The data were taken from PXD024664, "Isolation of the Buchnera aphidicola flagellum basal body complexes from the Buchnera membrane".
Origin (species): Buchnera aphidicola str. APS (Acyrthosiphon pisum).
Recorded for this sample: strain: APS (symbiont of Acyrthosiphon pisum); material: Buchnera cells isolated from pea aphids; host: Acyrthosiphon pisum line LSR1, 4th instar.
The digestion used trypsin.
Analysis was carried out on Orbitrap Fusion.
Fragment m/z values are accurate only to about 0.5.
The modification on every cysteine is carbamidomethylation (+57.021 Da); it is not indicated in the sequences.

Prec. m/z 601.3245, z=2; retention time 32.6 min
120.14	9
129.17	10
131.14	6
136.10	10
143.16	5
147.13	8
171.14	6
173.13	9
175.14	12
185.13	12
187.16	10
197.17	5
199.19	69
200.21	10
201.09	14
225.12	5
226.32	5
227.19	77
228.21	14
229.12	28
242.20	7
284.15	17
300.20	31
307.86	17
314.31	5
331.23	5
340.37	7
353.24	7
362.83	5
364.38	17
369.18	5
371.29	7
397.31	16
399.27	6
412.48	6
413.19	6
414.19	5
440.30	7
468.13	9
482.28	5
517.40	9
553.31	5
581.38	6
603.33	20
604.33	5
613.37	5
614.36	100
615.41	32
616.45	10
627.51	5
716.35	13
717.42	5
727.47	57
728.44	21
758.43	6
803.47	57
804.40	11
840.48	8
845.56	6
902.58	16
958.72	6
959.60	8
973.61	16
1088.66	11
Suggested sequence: IDAVSLGEIER [0.99]
Modified residues: none; Mass error: -0.5 ppm; Intensity explained: 27%; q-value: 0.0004; Protein: Diaminopimelate decarboxylase (lysA, P57513)
Fragment assignments: 175.14 y1, 201.09 a2, 229.12 b2, 300.20 b3, 371.29 a4, 581.38 b6-H2O, 603.33 y5, 604.33 y5 iso1, 716.35 y6, 717.42 y6 iso1, 803.47 y7, 804.40 y7 iso1, 902.58 y8, 973.61 y9, 1088.66 y10